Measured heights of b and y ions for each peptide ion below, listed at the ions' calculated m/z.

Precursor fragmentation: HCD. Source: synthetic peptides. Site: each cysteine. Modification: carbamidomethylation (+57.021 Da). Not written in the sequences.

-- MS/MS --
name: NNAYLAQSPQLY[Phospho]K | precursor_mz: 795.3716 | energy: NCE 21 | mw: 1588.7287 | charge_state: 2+
m/z (Th), rel. int., label
147.113, 0.04, y1
229.093, 0.32, b2
300.130, 0.70, b3
390.142, 0.16, y2
463.194, 0.56, b4
503.227, 0.05, y3
576.278, 0.35, b5
631.285, 0.05, y4
645.810, 0.04, y10²⁺
647.315, 0.24, b6
681.329, 0.16, y11²⁺
728.338, 0.43, y5
775.373, 0.29, b7
815.370, 0.71, y6
862.405, 0.18, b8
943.428, 0.13, y7
1014.466, 1.00, y8
1087.517, 0.04, b10
1127.550, 0.72, y9
1200.601, 0.04, b11
1290.613, 0.56, y10
1361.650, 0.14, y11

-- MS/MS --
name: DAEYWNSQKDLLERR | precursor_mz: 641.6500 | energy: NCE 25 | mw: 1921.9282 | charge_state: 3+
m/z (Th), rel. int., label
166.114, 0.10, y2²⁺
175.119, 0.16, y1
187.071, 0.65, b2
316.114, 0.62, b3
331.220, 0.06, y2
343.719, 0.17, y5²⁺
465.280, 0.03, y7²⁺
479.177, 0.10, b4
529.309, 0.03, y8²⁺
572.825, 0.17, y9²⁺
629.847, 0.59, y10²⁺
665.257, 0.03, b5
686.431, 0.07, y5
722.886, 1.00, y11²⁺
801.458, 0.07, y6
804.418, 0.70, y12²⁺
868.939, 0.39, y13²⁺

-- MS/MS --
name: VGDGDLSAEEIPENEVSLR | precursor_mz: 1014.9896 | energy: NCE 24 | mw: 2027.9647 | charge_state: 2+
m/z (Th), rel. int., label
175.119, 0.03, y1
375.235, 0.06, y3
444.173, 0.06, b5
474.303, 0.03, y4
557.257, 0.07, b6
603.346, 0.02, y5
644.289, 0.04, b7
715.326, 0.04, b8
717.389, 0.03, y6
844.368, 0.06, b9
846.432, 0.01, y7
943.484, 1.00, y8
973.411, 0.15, b10
1056.568, 0.14, y9
1086.495, 0.26, b11
1185.611, 0.11, y10
1314.654, 0.11, y11
1385.691, 0.10, y12
1472.723, 0.11, y13
1585.807, 0.03, y14

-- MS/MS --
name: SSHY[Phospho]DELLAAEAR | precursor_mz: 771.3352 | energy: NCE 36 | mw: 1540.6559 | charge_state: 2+
m/z (Th), rel. int., label
175.119, 0.63, y1
246.156, 0.92, y2
312.130, 0.38, b3
375.199, 0.10, y3
446.236, 0.26, y4
517.273, 0.61, y5
555.160, 0.13, b4
630.357, 0.39, y6
670.187, 0.11, b5
684.303, 0.95, y11²⁺
727.819, 0.10, y12²⁺
743.441, 0.32, y7
799.229, 0.40, b6
872.484, 0.50, y8
912.313, 0.22, b7
987.511, 0.88, y9
1096.435, 0.07, b9
1230.540, 1.00, y10

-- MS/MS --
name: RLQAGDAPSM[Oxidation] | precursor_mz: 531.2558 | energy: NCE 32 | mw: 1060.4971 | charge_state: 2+
m/z (Th), rel. int., label
166.053, 0.36, y1
253.085, 0.15, y2
350.138, 0.48, y3
356.690, 0.02, b7²⁺
398.251, 0.02, b3
421.175, 0.04, y4
469.288, 0.04, b4
526.310, 0.02, b5
641.337, 0.75, b6
712.374, 1.00, b7
896.458, 0.23, b9

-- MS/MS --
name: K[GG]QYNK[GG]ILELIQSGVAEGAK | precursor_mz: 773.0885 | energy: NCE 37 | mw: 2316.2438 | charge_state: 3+
m/z (Th), rel. int., label
147.113, 0.23, y1
218.150, 0.10, y2
275.171, 0.58, y3
371.204, 0.31, b2
404.214, 0.41, y4
445.728, 0.13, b5²⁺
475.251, 0.70, y5
480.261, 0.21, y10²⁺
502.270, 0.09, b6²⁺
534.267, 0.27, b3
536.803, 0.07, y11²⁺
558.812, 0.07, b7²⁺
574.320, 0.16, y6
601.325, 0.05, y12²⁺
623.333, 0.10, b8²⁺
631.341, 0.47, y7
648.310, 0.18, b4
679.875, 0.07, b9²⁺
718.373, 1.00, y8
846.432, 0.67, y9
890.448, 0.33, b5
959.516, 0.53, y10
1003.532, 0.39, b6
1072.600, 0.22, y11
1116.616, 0.10, b7
1201.642, 0.18, y12
1245.659, 0.09, b8
1314.726, 0.10, y13

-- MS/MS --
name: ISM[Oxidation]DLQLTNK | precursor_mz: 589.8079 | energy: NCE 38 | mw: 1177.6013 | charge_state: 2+
m/z (Th), rel. int., label
147.113, 0.33, y1
201.123, 0.40, b2
261.156, 0.75, y2
348.159, 0.06, b3
362.203, 1.00, y3
463.186, 0.38, b4
475.287, 0.80, y4
533.266, 0.04, y9²⁺
576.270, 0.04, b5
603.346, 0.38, y5
704.328, 0.06, b6
716.430, 0.38, y6
831.457, 0.58, y7
978.492, 0.07, y8
1065.525, 0.16, y9

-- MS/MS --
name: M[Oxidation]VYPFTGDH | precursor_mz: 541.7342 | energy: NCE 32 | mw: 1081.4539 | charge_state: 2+
m/z (Th), rel. int., label
156.077, 0.35, y1
247.111, 0.57, b2
271.104, 0.12, y2
328.125, 0.22, y3
337.151, 0.17, y6²⁺
410.174, 0.38, b3
418.682, 0.04, y7²⁺
429.173, 0.45, y4
576.241, 0.25, y5
673.294, 1.00, y6
836.357, 0.39, y7
935.426, 0.03, y8

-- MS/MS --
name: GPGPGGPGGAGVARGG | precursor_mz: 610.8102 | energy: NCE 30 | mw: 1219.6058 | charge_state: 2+
m/z (Th), rel. int., label
155.081, 0.17, b2
212.103, 0.12, b3
289.162, 0.03, y3
309.156, 0.05, b4
360.199, 0.06, y4
366.177, 0.19, b5
399.714, 0.08, y10²⁺
423.199, 0.26, b6
428.225, 0.06, y11²⁺
456.736, 0.02, y12²⁺
505.262, 1.00, y13²⁺
516.289, 0.08, y6
533.773, 0.44, y14²⁺
544.783, 0.06, b14²⁺
573.294, 0.03, b15²⁺
582.299, 0.33, y15²⁺
587.326, 0.08, y7
644.347, 0.08, y8
701.369, 0.08, y9
798.422, 0.61, y10
855.443, 0.28, y11
861.421, 0.04, b12
912.465, 0.15, y12
1009.517, 0.10, y13
1066.539, 0.32, y14

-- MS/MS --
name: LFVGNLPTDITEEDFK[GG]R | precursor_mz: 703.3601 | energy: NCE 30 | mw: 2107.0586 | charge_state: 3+
m/z (Th), rel. int., label
175.119, 0.11, y1
261.160, 0.62, b2
360.228, 0.06, b3
417.250, 0.08, b4
519.746, 0.05, y7²⁺
531.293, 0.08, b5
564.325, 0.21, y3
633.802, 0.02, y9²⁺
644.377, 0.13, b6
679.352, 0.23, y4
684.326, 0.06, y10²⁺
732.852, 1.00, y11²⁺
789.394, 0.21, y12²⁺
808.395, 0.38, y5
874.926, 0.09, y14²⁺
924.460, 0.15, y15²⁺
937.437, 0.38, y6
957.504, 0.11, b9
997.995, 0.02, y16²⁺
1038.485, 0.62, y7
1070.588, 0.03, b10
1151.569, 0.13, y8
1266.596, 0.10, y9
1367.644, 0.08, y10
1464.697, 0.34, y11
1577.781, 0.02, y12